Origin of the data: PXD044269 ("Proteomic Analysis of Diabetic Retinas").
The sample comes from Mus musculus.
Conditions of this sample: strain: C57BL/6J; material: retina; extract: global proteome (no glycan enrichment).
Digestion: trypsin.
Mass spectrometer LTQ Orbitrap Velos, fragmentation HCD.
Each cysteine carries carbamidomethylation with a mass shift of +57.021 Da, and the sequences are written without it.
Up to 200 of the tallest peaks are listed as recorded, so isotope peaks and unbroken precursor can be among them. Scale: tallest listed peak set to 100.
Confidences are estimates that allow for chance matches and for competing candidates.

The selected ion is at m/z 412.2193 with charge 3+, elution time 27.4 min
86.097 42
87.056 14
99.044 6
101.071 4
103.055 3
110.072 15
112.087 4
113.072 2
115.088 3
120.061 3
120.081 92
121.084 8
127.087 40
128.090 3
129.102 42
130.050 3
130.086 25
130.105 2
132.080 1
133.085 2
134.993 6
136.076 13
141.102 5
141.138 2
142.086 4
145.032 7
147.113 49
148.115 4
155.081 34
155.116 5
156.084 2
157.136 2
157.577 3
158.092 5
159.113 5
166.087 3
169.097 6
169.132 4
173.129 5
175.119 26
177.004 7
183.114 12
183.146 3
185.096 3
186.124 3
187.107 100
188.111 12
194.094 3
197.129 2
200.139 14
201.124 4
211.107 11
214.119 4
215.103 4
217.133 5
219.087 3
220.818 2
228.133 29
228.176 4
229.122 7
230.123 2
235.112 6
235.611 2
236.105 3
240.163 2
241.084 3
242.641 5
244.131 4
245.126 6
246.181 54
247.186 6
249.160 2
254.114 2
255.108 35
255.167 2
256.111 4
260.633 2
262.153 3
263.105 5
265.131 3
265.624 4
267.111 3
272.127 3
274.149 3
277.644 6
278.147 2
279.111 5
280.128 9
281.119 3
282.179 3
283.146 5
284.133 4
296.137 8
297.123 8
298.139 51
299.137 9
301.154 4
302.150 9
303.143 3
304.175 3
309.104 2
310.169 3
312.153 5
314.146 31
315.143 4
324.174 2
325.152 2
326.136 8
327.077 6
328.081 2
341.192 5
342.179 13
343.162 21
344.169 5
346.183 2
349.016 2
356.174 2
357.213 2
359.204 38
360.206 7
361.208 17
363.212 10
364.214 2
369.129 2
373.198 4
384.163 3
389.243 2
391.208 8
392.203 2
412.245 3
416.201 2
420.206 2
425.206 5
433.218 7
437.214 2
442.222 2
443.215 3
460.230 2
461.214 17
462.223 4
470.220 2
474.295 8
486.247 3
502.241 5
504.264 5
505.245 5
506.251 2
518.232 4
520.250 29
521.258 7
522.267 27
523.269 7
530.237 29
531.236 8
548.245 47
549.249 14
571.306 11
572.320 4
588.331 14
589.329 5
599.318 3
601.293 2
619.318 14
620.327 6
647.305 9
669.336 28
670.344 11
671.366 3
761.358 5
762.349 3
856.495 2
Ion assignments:
120.081	imm(F)
246.181	y2
147.113	y1
548.245	b4
129.102	y1-H2O
86.097	imm(L/I)
314.146	b2
530.237	b4-H2O
520.250	a4
130.086	y1-NH3
343.162	NLD internal
361.208	y3
461.214	b3
549.249	b4 iso1
588.331	y5
87.056	imm(N)
571.306	y5-NH3
531.236	b4-H2O iso1
391.208	RFS internal
474.295	y4
121.084	imm(F) iso1
296.137	b2-H2O
433.218	a3
521.258	a4 iso1
247.186	y2 iso1
761.358	b6
148.115	y1 iso1
112.087	imm(R-NH3)
265.624	b4-H2O++
373.198	RFS-H2O internal
130.050	a1
157.577	b2++
130.105	y1-H2O iso1
Best candidate: [Acetyl]-DRFSVNLDVK (85%)
Formula: C54H87N15O18
Error: +0.6 ppm
Explained intensity: 39%
Bond coverage: 8 of 9
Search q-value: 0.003
Observed mass: 1233.636 Da
Residues the ladder does not order: D1-R2